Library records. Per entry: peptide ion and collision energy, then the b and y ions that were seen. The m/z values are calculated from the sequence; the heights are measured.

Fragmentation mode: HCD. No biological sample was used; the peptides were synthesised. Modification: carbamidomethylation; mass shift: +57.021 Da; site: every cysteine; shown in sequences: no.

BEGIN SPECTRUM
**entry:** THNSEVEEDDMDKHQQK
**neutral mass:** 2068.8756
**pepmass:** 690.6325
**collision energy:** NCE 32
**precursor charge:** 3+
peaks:
<147.113, 8.0> <y(1)+>
<239.114, 100.0> <b(2)+>
<270.648, 4.0> <y(4)++>
<275.171, 7.0> <y(2)+>
<334.696, 12.0> <y(5)++>
<353.157, 13.0> <b(3)+>
<403.230, 7.0> <y(3)+>
<440.189, 4.0> <b(4)+>
<457.729, 12.0> <y(7)++>
<515.243, 10.0> <y(8)++>
<540.289, 27.0> <y(4)+>
<569.231, 14.0> <b(5)+>
<572.756, 7.0> <y(9)++>
<637.278, 5.0> <y(10)++>
<668.300, 9.0> <b(6)+>
<668.384, 9.0> <y(5)+>
<701.799, 7.0> <y(11)++>
<751.333, 10.0> <y(12)++>
<783.411, 9.0> <y(6)+>
<797.342, 13.0> <b(7)+>
<859.370, 21.0> <y(14)++>
<898.363, 6.0> <b(15)++>
<914.451, 6.0> <y(7)+>
<916.392, 60.0> <y(15)++>
<1029.478, 7.0> <y(8)+>
<1041.412, 5.0> <b(9)+>
<1144.505, 11.0> <y(9)+>
<1156.439, 4.0> <b(10)+>
<1273.548, 7.0> <y(10)+>
<1402.590, 10.0> <y(11)+>
<1667.660, 3.0> <b(14)+>
END SPECTRUM

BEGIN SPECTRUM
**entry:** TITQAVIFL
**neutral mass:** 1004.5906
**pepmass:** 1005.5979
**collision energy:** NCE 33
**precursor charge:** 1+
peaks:
<215.139, 39.0> <b(2)+>
<279.170, 13.0> <y(2)+>
<316.187, 14.0> <b(3)+>
<392.254, 1.0> <y(3)+>
<444.245, 19.0> <b(4)+>
<515.282, 100.0> <b(5)+>
<614.351, 31.0> <b(6)+>
<727.435, 6.0> <b(7)+>
END SPECTRUM

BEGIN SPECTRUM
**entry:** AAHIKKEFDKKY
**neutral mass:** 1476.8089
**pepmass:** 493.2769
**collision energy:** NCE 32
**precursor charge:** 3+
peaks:
<182.081, 100.0> <y(1)+>
<280.140, 25.0> <b(3)+>
<310.176, 93.8> <y(2)+>
<325.211, 12.5> <b(6)++>
<350.687, 12.5> <y(5)++>
<389.732, 12.5> <b(7)++>
<393.224, 18.8> <b(4)+>
<438.271, 87.5> <y(3)+>
<463.266, 6.2> <b(8)++>
<479.256, 12.5> <y(7)++>
<520.780, 31.2> <b(9)++>
<543.303, 37.5> <y(8)++>
<553.298, 18.8> <y(4)+>
<584.827, 50.0> <b(10)++>
<648.875, 68.8> <b(11)++>
<700.366, 18.8> <y(5)+>
<829.409, 18.8> <y(6)+>
<957.504, 25.0> <y(7)+>
<1040.552, 6.2> <b(9)+>
<1085.599, 18.8> <y(8)+>
END SPECTRUM

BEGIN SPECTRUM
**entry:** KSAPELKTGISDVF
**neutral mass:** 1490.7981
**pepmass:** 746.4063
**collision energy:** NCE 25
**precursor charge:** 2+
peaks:
<166.086, 8.0> <y(1)+>
<216.134, 9.0> <b(2)+>
<265.155, 8.0> <y(2)+>
<287.171, 31.0> <b(3)+>
<467.214, 3.0> <y(4)+>
<513.267, 9.0> <b(5)+>
<556.819, 7.0> <b(11)++>
<603.324, 9.0> <y(11)++>
<614.333, 64.0> <b(12)++>
<626.351, 19.0> <b(6)+>
<637.319, 4.0> <y(6)+>
<638.843, 5.0> <y(12)++>
<663.867, 100.0> <b(13)++>
<754.446, 12.0> <b(7)+>
<855.493, 6.0> <b(8)+>
<866.462, 8.0> <y(8)+>
<912.515, 3.0> <b(9)+>
<979.546, 5.0> <y(9)+>
<1025.599, 11.0> <b(10)+>
<1112.631, 4.0> <b(11)+>
<1205.641, 32.0> <y(11)+>
<1227.658, 6.0> <b(12)+>
<1276.678, 7.0> <y(12)+>
<1363.710, 10.0> <y(13)+>
END SPECTRUM

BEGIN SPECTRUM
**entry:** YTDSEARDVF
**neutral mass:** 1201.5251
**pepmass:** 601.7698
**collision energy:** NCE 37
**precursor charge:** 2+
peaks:
<166.086, 19.0> <y(1)+>
<265.118, 17.0> <b(2)+>
<265.155, 1.0> <y(2)+>
<380.145, 3.0> <b(3)+>
<536.283, 8.0> <y(4)+>
<607.320, 57.0> <y(5)+>
<736.362, 16.0> <y(6)+>
<823.394, 71.0> <y(7)+>
<938.421, 100.0> <y(8)+>
<1037.453, 1.0> <b(9)+>
<1039.469, 44.0> <y(9)+>
END SPECTRUM

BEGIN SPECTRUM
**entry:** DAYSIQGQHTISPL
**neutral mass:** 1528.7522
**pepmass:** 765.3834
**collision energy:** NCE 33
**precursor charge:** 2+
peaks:
<132.102, 2.0> <y(1)+>
<187.071, 9.0> <b(2)+>
<229.155, 100.0> <y(2)+>
<316.187, 24.0> <y(3)+>
<350.135, 12.0> <b(3)+>
<437.167, 9.0> <b(4)+>
<550.251, 2.0> <b(5)+>
<651.310, 2.0> <b(12)++>
<667.377, 5.0> <y(6)+>
<735.331, 5.0> <b(7)+>
<852.457, 3.0> <y(8)+>
<980.516, 3.0> <y(9)+>
<1000.448, 4.0> <b(9)+>
<1093.600, 2.0> <y(10)+>
<1101.496, 6.0> <b(10)+>
<1180.632, 3.0> <y(11)+>
<1214.580, 3.0> <b(11)+>
<1301.612, 4.0> <b(12)+>
END SPECTRUM

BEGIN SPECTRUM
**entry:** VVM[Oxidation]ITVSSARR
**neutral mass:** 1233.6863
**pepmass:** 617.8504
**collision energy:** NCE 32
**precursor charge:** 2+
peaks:
<175.119, 100.0> <y(1)+>
<199.144, 40.9> <b(2)+>
<346.180, 77.3> <b(3)+>
<388.722, 18.2> <y(7)++>
<445.264, 18.2> <y(8)++>
<518.782, 50.0> <y(9)++>
<568.316, 40.9> <y(10)++>
<576.321, 36.4> <y(5)+>
<675.390, 22.7> <y(6)+>
<776.437, 36.4> <y(7)+>
<889.521, 27.3> <y(8)+>
END SPECTRUM